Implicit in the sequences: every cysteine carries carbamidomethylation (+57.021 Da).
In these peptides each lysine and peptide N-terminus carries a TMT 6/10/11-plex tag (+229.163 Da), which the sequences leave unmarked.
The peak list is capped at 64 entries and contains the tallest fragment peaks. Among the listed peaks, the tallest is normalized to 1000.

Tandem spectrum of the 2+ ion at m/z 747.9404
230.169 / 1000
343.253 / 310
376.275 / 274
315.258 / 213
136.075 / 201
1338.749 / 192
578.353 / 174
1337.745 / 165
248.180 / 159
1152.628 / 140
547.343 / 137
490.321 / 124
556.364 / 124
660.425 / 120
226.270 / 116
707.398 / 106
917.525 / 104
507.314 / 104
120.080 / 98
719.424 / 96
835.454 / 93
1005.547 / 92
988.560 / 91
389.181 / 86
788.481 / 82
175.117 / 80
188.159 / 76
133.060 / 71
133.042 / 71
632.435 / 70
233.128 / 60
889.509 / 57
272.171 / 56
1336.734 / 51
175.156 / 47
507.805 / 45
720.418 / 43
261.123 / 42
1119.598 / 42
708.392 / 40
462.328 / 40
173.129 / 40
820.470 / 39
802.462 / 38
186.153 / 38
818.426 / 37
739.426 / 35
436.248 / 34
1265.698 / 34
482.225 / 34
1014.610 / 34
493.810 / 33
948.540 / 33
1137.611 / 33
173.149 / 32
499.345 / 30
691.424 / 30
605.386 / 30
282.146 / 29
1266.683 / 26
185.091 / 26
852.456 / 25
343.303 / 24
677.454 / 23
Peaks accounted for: 376.275: y1 +K; 507.314: y2 +M; 578.353: y3 +A; 707.398: y4 +E; 835.454: y5 +Q; 948.540: y6 +L; 1005.547: y7 +G; 1152.628: y8 +F; 343.253: b1 +L; 490.321: b2 +F; 547.343: b3 +G; 660.425: b4 +L; 788.481: b5 +Q; 917.525: b6 +E; 988.560: b7 +A; 1119.598: b8 +M; 818.426: y5-NH3; 315.258: a1; 462.328: a2; 632.435: a4; 739.426: precursor-NH3²⁺; 120.080: imm(F); 230.169: cleaved tag
Interpretation: LFGLQEAMK (0.99)
Formula: C63[13C]8H117N13[15N]2O17S; Precursor mass error: -1.3 ppm; Intensity explained: 58%; Bond coverage: 8 of 8; Protein: Retinoic acid-induced protein 1 (RAI1, Q7Z5J4); Protein positions: 1842-1850; Species: Homo sapiens; Order not fixed by the main ion series: none

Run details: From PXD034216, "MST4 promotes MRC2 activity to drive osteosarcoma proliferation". Sample from Homo sapiens. Experimental condition: strain: SaOS-2; material: osteosarcoma cells; tmt mix: MST4 overexpression and empty vector control, three replicates each. Enzyme: trypsin. Mass spectrometer: Orbitrap Fusion. Fragmentation method: HCD.